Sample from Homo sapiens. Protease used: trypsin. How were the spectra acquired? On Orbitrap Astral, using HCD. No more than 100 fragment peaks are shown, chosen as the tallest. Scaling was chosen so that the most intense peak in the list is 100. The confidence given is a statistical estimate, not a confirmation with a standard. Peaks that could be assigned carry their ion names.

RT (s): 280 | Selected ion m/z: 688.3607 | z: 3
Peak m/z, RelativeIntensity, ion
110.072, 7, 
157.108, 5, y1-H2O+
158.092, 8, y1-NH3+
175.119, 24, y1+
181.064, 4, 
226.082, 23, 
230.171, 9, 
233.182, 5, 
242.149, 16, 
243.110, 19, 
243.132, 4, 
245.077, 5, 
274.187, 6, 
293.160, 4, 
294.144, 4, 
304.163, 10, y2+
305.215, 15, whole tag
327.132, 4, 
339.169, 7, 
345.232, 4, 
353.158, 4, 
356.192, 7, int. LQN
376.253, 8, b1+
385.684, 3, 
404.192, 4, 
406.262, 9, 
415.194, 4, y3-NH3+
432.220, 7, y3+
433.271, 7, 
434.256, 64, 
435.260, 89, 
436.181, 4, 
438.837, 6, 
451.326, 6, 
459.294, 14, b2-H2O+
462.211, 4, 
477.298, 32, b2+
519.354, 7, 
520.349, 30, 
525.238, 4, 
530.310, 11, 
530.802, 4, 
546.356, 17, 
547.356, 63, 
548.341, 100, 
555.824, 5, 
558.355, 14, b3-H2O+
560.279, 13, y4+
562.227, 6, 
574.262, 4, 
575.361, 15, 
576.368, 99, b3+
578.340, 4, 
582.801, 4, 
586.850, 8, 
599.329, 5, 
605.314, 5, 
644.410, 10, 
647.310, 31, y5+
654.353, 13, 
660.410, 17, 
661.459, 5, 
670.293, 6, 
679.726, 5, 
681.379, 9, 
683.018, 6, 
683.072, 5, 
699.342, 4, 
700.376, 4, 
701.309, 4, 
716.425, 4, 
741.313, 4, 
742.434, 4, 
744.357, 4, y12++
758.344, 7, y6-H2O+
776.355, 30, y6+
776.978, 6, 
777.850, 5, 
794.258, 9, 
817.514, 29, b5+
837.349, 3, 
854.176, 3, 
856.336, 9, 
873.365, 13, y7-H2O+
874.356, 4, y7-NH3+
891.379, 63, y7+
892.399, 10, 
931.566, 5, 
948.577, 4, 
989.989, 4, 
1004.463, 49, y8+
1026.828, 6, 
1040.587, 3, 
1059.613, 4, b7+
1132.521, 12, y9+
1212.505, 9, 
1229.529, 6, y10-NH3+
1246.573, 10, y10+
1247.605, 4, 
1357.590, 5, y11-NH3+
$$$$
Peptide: [TMTpro]-ATVLQNQLDESQQER
P(correct): 99%
Modified residues: a TMTpro tag on the N-terminus; Elemental formula: C79[13C]7H144N24[15N]2O32; Calculated monoisotopic mass: 2062.0616 Da; Error: -0.6 ppm; Intensity explained: 40%; Bonds covered: 13 of 14; From protein: Calcium-binding and coiled-coil domain-containing protein 1 (CALCOCO1, Q9P1Z2); Location: 146-160; Protein's organism: Homo sapiens